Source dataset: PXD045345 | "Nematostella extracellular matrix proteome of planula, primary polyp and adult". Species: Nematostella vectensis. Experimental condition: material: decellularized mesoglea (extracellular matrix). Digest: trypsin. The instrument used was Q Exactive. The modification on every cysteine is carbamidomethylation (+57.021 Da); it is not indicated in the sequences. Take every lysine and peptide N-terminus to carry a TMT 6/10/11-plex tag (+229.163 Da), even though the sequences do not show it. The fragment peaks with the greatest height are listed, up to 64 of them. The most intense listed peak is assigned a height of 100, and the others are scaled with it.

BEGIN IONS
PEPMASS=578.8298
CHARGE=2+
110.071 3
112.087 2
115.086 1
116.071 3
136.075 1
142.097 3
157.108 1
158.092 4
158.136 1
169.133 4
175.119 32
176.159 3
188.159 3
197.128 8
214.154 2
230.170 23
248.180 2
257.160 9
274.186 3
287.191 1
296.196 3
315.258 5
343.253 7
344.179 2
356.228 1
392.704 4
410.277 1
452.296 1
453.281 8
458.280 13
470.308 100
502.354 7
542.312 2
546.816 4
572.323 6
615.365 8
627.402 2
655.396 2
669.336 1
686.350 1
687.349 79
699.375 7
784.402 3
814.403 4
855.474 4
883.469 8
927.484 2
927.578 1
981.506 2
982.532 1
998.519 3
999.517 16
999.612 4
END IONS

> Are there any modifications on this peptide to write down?
Nope.

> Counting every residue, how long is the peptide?
Its length is 8 residues.

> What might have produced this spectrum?
IDNDPVVR [high]

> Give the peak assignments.
| m/z | ion |
|---|---|
| 112.087 | immonium R-NH3 |
| 157.108 | y1-H2O |
| 158.092 | y1-NH3 |
| 169.133 | int PV-CO |
| 175.119 | y1 |
| 197.128 | int PV |
| 230.170 | intact tag |
| 257.160 | y2-NH3 |
| 274.186 | y2 |
| 296.196 | int PVV |
| 315.258 | a1 |
| 343.253 | b1 |
| 356.228 | y3-NH3 |
| 452.296 | y4-H2O |
| 453.281 | y4-NH3 |
| 458.280 | b2 |
| 470.308 | y4 |
| 572.323 | b3 |
| 669.336 | b4-H2O |
| 687.349 | b4 |
| 699.375 | y6 |
| 784.402 | b5 |
| 814.403 | y7 |
| 855.474 | a6 |
| 883.469 | b6 |
| 982.532 | b7 |